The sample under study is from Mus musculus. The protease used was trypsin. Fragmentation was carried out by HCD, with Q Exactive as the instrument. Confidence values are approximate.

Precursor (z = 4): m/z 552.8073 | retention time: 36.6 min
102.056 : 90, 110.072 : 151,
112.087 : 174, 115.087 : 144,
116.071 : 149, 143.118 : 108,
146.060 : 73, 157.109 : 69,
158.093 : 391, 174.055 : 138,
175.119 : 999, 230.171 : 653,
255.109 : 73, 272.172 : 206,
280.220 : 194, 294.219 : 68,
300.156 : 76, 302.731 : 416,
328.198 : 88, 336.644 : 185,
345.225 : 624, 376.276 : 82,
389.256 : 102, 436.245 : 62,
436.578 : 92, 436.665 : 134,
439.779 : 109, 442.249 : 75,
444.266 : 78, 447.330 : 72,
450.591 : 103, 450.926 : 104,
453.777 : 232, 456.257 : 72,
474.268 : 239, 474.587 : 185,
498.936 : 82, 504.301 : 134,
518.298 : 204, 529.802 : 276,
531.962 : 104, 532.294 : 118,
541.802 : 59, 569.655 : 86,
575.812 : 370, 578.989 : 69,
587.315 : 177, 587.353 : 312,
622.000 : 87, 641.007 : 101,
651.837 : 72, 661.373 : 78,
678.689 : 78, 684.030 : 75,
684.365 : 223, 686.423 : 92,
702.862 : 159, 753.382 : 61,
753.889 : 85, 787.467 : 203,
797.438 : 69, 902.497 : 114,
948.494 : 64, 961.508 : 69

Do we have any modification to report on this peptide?
Yes, it has a TMT 6/10/11-plex tag on the N-terminus, a TMT 6/10/11-plex tag on K1 and oxidation to kynurenine on W2.

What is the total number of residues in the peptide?
A total of 14 residues.

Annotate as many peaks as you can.
y1 +R at 175.119, y3 +GL at 345.225, y4 +E at 474.268, y5 +I at 587.353, y6 +V at 686.423, y7 +T at 787.467, y8 +D at 902.497, y9^2+ +R at 529.802, y10^2+ +D at 587.315, y11^2+ +E at 651.837, b1^2+ +[TMT6plex]-K[TMT6plex] at 294.219, b2^2+ +W[Trp->Kynurenin] at 389.256, b3^2+ +E at 453.777, b4^2+ +E at 518.298, b5^2+ +D at 575.812, b6^3+ +R at 436.245, b7^3+ +D at 474.587, b10^3+ +TVI at 578.989, b11^3+ +E at 622.000, b12^3+ +G at 641.007, y1-H2O at 157.109, y1-NH3 at 158.093, y3-NH3 at 328.198, y4-H2O at 456.257, b7-NH3^2+ at 702.862, b8-NH3^2+ at 753.382, internal IEG at 300.156, imm E at 102.056, imm R-NH3 at 112.087, intact tag at 230.171, b6^3+ isotope at 436.578, b8-NH3^2+ isotope at 753.889

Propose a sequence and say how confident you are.
[TMT6plex]-K[TMT6plex]W[Trp->Kynurenin]EEDRDTVIEGLR (high)

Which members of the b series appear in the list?
b1, b2, b3, b4, b5, b6, b7, b10, b11 and b12.

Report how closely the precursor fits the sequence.
theoretical_mz=552.8061; error=+2.2 ppm.

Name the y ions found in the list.
y1, y3, y4, y5, y6, y7, y8, y9, y10 and y11.